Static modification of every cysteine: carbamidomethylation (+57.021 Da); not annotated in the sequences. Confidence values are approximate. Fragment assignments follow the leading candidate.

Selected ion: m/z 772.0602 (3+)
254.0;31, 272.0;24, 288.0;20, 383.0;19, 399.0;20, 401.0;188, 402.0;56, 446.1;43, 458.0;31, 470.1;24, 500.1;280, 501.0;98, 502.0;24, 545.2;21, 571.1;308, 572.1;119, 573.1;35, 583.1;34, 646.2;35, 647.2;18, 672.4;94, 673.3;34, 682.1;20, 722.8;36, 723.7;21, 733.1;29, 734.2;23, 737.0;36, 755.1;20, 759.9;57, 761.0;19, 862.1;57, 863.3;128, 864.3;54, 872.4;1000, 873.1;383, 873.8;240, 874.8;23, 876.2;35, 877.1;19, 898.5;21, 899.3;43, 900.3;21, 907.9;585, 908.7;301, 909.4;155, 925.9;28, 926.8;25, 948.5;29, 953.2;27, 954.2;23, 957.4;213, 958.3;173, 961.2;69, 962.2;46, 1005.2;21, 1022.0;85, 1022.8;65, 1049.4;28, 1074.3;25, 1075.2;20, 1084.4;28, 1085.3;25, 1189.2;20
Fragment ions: 446.1 = y4 | 545.2 = y5 +V | 1005.2 = y9 | 672.4 = y12++ +PLQ | 722.8 = y13++ +T | 872.4 = y16++ +PTT | 907.9 = y17++ +A | 957.4 = y18++ +V | 1022.0 = y19++ +E | 272.0 = b3 +(ac)-ASA | 401.0 = b4 +E | 500.1 = b5 +V | 571.1 = b6 +A | 1084.4 = b21++ | 863.3 = y16-H2O++ | 254.0 = b3-H2O | 402.0 = b4 M+1 | 501.0 = b5 M+1 | 572.1 = b6 M+1
Peptide call: (ac)-ASAEVAPTTTPLQETETVEVAK
P(correct): 99%
Mods: acetylation on the N-terminus
Formula: C99H164N24O39
Calculated monoisotopic mass: 2313.1588 Da
Cleavages seen: 10 of 21
Neutral mass: 2313.159 Da
Residues the ladder does not order: A1-A3, P7-T9, P11-Q13, E14-T17, E19-A21

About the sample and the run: Peptides were generated by digestion with trypsin. The technique used to fragment the peptides was CID. Fragment tolerance: 0.5 m/z.